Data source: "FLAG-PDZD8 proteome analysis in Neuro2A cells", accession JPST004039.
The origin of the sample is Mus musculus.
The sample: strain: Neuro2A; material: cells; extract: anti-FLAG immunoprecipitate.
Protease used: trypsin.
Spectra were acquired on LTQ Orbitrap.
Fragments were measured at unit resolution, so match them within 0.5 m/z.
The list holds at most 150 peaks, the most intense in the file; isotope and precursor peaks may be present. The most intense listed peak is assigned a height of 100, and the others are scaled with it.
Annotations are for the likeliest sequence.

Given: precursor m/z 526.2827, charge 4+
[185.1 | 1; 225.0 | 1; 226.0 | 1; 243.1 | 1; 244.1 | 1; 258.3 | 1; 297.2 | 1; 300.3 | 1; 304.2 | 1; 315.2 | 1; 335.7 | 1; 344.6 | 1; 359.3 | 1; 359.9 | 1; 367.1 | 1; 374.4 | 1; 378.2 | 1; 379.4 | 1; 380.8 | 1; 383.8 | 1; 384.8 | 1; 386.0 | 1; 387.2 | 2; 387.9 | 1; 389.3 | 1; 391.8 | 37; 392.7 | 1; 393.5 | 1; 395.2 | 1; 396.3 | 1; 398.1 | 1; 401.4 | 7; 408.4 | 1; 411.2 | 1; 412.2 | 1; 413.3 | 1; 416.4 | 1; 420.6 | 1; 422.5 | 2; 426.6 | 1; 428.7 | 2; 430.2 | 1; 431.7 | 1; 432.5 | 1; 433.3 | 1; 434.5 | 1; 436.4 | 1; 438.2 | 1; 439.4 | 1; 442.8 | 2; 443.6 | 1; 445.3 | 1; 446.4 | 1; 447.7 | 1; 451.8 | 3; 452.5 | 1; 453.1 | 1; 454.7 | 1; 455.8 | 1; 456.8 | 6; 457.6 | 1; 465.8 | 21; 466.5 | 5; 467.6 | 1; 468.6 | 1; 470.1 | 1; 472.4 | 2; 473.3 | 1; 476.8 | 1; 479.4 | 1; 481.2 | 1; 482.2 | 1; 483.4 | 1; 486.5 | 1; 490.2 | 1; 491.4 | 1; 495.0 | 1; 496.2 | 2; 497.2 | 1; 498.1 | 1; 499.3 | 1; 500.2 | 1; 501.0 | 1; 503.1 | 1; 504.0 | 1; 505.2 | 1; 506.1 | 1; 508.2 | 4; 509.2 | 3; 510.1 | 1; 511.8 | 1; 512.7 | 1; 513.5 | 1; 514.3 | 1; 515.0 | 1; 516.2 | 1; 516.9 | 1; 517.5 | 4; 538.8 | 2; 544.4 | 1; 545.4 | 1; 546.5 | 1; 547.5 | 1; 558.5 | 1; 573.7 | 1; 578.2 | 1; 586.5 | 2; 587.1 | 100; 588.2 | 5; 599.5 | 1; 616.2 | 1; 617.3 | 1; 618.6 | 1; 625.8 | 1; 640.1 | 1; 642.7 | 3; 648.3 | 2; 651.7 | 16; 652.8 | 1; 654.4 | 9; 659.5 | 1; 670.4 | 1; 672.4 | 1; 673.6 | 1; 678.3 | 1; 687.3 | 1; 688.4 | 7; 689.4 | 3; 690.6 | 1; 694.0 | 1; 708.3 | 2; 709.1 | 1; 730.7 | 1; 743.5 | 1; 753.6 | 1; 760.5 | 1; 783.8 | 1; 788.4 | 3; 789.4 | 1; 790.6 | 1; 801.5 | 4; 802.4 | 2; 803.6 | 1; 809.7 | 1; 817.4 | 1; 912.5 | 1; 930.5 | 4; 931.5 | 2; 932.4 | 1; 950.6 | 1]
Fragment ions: 587.1 y11^2, 391.8 y11^3, 465.8 b10^2, 651.7 y12^2, 654.4 y19^3, 401.4 b9^2, 688.4 b8, 456.8 b10-H2O^2, 930.5 b10, 801.5 b9, 689.4 b8 13C, 708.3 y13^2, 472.4 y13^3, 802.4 b9 13C, 931.5 b10 13C
First choice: AADKSGSALEPSVESVKTGIR
Estimated probability: 0.99
Modifications: none | Matched intensity: 68% | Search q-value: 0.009 | Source protein: Protein phosphatase 1B (Ppm1b, P36993) | Measured neutral mass: 2101.102 Da | Residues the ladder does not order: D3-A8, P11-R21